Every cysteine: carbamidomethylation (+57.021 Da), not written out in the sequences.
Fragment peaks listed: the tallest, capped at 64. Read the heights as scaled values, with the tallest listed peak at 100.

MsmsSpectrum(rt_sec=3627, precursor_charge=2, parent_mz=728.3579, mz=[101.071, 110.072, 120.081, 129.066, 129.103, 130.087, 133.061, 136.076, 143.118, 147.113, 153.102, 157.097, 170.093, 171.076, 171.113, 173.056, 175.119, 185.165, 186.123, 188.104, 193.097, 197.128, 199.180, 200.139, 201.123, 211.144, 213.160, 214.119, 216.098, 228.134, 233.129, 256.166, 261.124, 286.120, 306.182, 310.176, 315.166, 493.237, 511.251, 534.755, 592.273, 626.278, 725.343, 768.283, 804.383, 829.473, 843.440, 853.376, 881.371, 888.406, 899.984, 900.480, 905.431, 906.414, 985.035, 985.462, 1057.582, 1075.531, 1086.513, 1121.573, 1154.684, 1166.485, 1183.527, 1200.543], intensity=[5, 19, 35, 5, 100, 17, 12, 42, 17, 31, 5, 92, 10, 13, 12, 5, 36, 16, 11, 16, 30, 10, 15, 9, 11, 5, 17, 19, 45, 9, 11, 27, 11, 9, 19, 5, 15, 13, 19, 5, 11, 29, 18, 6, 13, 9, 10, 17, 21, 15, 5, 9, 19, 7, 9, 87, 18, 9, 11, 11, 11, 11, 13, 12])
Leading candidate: (+43.01)-LVNTPYVDNSYK
P(correct): 99%
Alternative assignments: nothing close
Explained intensity: 57%
Bond coverage: 10 of 11
Taxon: Homo sapiens
Ions assigned: 147.113: y(1), 310.176: y(2), 511.251: y(4), 626.278: y(5), 725.343: y(6), 888.406: y(7), 985.462: y(8), 493.237: y(8)++, 1086.513: y(9), 1200.543: y(10), 157.097: b(1), 256.166: b(2), 130.087: y(1)-NH3, 534.755: y(9)-H2O++, 1183.527: y(10)-NH3, 592.273: y(10)-NH3++, 129.103: a(1), 186.123: int VN-CO, 188.104: int NT-CO, 214.119: int VN, 216.098: int NT, 233.129: int PY-CO, 261.124: int PY, 315.166: int VNT, 136.076: imm(Y)

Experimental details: Sample from Homo sapiens. The sample: material: liver tissue; method: LC-MS/MS, Q Exactive HF. The sample was digested using trypsin. Fragmentation was carried out by HCD.